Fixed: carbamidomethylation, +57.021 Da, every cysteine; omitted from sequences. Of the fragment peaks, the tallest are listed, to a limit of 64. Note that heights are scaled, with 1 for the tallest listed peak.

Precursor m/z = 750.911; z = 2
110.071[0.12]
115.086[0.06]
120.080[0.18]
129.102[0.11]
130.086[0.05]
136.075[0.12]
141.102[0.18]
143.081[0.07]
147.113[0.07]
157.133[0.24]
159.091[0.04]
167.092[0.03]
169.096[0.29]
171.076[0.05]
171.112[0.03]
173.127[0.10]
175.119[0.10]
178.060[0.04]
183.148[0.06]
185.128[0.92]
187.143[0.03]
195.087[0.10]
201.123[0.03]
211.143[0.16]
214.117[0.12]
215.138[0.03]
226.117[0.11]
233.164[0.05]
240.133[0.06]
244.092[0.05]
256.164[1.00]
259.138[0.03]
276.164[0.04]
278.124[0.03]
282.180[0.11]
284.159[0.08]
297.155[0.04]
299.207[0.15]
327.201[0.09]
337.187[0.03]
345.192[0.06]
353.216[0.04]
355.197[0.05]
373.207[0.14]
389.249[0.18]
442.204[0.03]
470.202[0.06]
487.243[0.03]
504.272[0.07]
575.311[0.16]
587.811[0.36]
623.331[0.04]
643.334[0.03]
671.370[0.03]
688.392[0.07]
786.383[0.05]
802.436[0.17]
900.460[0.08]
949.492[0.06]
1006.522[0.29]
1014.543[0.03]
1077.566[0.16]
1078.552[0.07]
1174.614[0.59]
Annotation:
- 175.119: y1 +R
- 276.164: y2 +T
- 389.249: y3 +I
- 504.272: y4 +D
- 575.311: y5 +A
- 688.392: y6 +L
- 802.436: y7 +N
- 949.492: y8 +F
- 1006.522: y9 +G
- 1077.566: y10 +A
- 1174.614: y11 +P
- 587.811: y11++
- 623.331: y12++ +A
- 185.128: b2 +LA
- 256.164: b3 +A
- 327.201: b4 +A
- 259.138: y2-NH3
- 487.243: y4-NH3
- 671.370: y6-NH3
- 157.133: a2
- 299.207: a4
- 115.086: internal AA-CO
- 141.102: internal AP-CO
- 143.081: internal AA
- 169.096: internal AP
- 187.143: internal IT-CO
- 214.117: internal AAA
- 215.138: internal IT
- 226.117: internal PAG
- 240.133: internal AAP
- 297.155: internal APAG
- 120.080: immonium F
Top candidate: LAAAPAGFNLADITR
Match probability: 99%
Calculated mass: 1499.8096 Da
Backbone bonds with an ion: 13 of 14
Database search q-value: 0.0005
Observed mass: 1499.807 Da
Residues whose order the peaks leave open: L1-A2

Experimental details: The protein sample was treated with trypsin for digestion. Data were collected with HCD fragmentation on Q Exactive.